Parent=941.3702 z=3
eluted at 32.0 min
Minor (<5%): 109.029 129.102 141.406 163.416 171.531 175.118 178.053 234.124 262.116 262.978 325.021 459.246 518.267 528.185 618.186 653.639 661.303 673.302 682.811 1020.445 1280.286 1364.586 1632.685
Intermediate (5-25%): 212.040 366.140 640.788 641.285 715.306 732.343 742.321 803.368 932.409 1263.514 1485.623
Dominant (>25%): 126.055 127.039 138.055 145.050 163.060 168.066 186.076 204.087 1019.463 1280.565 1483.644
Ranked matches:
1) N(+1540.53)FSEAASDFHR isolated at M+1, probability 90%
Formula: C113H173N19O64 | Monoisotopic mass: 2820.0867 Da | Matched intensity: 60% | Backbone bonds with an ion: 7 of 10 | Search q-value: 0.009 | Order not shown by the fragments: N1-F2, S7-D8, F9-H10
Peak assignments: 175.118 is y1 +R, 459.246 is y3 +FH, 661.303 is y5 +SD, 732.343 is y6 +A, 803.368 is y7 +A, 932.409 is y8 +E, 1019.463 is y9 +S, 262.116 is b2 +NF, 715.306 is y6-NH3, 234.124 is a2, 138.055 is HexNAc fragment, 168.066 is HexNAc-2H2O, 186.076 is HexNAc-H2O, 204.087 is HexNAc, 366.140 is HexHexNAc, 528.185 is Hex2HexNAc, 640.788 is Y0++, 742.321 is Y1++, 1280.565 is Y0, 1483.644 is Y1, 641.285 is Y0++ isotope

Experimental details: Organism: Sus scrofa domesticus. The study asks how hormone treatment of primary porcine endometrial cells changes the protein cargo of their secreted extracellular vesicles and their effect on embryo attachment. Vesicles from untreated cells and from cells treated with diestrus-like estradiol plus progesterone were compared by proteomics, with three biological replicates per group. Recorded for this sample: strain: primary endometrial cells; material: extracellular vesicles from cell culture medium; medium: DMEM without fetal bovine serum. Protein digestion was performed with trypsin. What were the spectra measured on? Q Exactive.